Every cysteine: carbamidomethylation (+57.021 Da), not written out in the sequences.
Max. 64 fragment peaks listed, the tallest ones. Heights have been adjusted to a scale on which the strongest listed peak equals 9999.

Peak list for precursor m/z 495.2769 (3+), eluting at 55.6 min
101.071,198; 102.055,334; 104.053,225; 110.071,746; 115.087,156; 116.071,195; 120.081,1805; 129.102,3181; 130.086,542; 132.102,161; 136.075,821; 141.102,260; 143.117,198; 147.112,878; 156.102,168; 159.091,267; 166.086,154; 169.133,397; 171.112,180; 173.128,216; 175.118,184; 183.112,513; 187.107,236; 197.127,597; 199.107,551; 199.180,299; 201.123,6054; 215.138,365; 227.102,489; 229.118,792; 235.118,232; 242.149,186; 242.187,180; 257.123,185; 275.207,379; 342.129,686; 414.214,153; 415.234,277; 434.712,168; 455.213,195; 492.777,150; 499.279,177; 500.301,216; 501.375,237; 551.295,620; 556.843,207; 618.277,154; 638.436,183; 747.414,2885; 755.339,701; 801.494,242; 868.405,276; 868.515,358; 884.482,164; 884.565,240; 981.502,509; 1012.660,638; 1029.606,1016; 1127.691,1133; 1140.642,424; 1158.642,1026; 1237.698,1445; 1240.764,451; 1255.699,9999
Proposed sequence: DLPEDLYHLIKK
Confidence: 99%
Chemical formula: C69H110N16O20; Calculated mass: 1482.8082 Da; Explained intensity: 65%; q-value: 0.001; Protein: Small ribosomal subunit protein uS15 (Rps13, P62301); Precursor neutral mass: 1482.809 Da
Ions assigned: y1 = 147.11, y2 = 275.21, y4 = 501.38, y5 = 638.44, y6 = 801.49, y8 = 1029.61, y9 = 1158.64, y10 = 1255.70, b2 = 229.12, b4 = 455.21, y1-H2O = 129.10, y1-NH3 = 130.09, y9-H2O = 1140.64, y10-H2O = 1237.70, a2 = 201.12, int(PE-CO) = 199.11, int(PE) = 227.10, int(IK) = 242.19, int(PED) = 342.13, int(LYH) = 414.21, int(PEDLY) = 618.28, imm. E = 102.06, imm. H = 110.07, imm. Y = 136.08

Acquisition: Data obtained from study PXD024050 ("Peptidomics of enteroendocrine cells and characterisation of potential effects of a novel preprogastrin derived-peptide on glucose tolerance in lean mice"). The sample was sourced from Mus musculus. The samples were not digested with a protease. Spectra were acquired on Q Exactive.